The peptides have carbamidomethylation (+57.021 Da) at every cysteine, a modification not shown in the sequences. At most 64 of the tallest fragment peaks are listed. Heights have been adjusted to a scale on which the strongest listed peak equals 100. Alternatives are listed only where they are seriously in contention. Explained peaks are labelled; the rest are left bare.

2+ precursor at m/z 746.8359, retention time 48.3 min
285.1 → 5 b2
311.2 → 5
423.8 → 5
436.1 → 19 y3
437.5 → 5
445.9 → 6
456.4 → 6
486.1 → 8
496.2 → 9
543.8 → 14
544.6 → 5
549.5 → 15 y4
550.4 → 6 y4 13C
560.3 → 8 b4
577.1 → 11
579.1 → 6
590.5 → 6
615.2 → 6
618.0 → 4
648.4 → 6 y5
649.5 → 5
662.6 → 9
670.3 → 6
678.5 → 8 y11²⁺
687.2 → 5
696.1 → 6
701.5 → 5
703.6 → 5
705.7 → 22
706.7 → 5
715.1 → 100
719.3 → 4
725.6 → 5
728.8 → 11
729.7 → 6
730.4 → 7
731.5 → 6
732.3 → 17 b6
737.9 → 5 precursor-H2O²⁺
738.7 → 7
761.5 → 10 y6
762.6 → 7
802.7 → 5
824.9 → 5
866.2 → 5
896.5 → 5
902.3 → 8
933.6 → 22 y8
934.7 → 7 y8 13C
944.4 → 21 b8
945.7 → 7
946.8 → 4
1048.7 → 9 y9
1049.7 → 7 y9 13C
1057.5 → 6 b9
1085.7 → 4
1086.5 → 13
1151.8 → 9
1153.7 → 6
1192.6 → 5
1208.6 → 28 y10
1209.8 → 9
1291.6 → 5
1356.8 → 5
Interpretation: HM(ox)CDGDIVIFNR
P(correct): 99%
Monoisotopic mass: 1491.6599 Da | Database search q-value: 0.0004 | Taxon: Homo sapiens | Stretches of unproven order: G5-D6, F10-R12

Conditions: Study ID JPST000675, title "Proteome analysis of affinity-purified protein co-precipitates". Sample source (organism): Homo sapiens. Recorded for this sample: strain: HEK293T; material: nucleosome/chromatin fraction; extract: affinity purification. The peptides result from digestion with trypsin. MS2 resolution: low (0.5 m/z tolerance).